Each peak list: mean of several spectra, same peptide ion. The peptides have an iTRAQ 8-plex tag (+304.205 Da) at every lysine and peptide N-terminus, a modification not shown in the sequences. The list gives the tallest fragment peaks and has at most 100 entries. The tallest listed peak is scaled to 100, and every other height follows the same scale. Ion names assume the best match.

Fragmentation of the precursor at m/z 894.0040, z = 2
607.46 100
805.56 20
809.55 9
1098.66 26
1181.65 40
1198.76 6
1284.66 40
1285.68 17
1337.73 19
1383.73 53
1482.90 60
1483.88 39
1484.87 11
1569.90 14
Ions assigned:
| m/z | ion |
|---|---|
| 607.46 | y3 |
| 809.55 | y5 |
| 1098.66 | y8 |
| 1284.66 | y10 |
| 1285.68 | y10 isotope |
| 1383.73 | y11 |
Potential peptides:
1. VVSVDSSSDGVK (90%)
Modified residues: only the fixed ones; Calculated monoisotopic mass: 1785.9934 Da; Backbone bonds with an ion: 5 of 11; From protein: Dihydrolipoyl dehydrogenase 1, mitochondrial (LPD1, Q9M5K3); Protein positions: 278-289; Order not shown by the fragments: S3-V4, D5-S7, S8-D9, G10-K12

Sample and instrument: Origin (species): Arabidopsis thaliana. Fragmentation method: CID. Expect fragment mass errors of up to 0.5 m/z.